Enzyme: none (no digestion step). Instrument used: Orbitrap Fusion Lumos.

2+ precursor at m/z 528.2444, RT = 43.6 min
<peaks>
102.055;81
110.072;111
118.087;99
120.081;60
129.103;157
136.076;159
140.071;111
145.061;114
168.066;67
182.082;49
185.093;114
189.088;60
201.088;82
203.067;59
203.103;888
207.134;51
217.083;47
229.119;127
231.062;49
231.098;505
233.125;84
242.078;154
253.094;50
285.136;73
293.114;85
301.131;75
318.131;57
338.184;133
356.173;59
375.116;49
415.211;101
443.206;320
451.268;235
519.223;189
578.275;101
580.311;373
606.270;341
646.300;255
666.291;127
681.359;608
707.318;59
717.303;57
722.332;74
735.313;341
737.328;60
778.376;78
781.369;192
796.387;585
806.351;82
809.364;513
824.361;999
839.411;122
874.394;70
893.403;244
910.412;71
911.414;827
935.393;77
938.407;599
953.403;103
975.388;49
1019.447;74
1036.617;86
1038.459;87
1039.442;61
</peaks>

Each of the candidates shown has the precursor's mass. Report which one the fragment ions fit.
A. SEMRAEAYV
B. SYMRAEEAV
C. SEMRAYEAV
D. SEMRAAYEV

Answer: D (SEMRAAYEV). Matched fragment ions of the b and y series: 4 for A, 2 for B, 4 for C and 6 for D.

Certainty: high, 95%
Fragment assignments: 118.087 [y1] | 839.411 [y7] | 217.083 [b2] | 646.300 [b6] | 809.364 [b7] | 938.407 [b8] | 229.119 [y2-H2O] | 189.088 [a2] | 781.369 [a7] | 910.412 [a8] | 102.055 [imm E] | 136.076 [imm Y]
Likely co-fragmented peptide: TESAFHYEA, 2+, precursor 527.73. Ions: 231.098 [b2] | 318.131 [b3] | 519.223 [y4] | 666.291 [y5] | 737.328 [y6] | 824.361 [y7] | 953.403 [y8]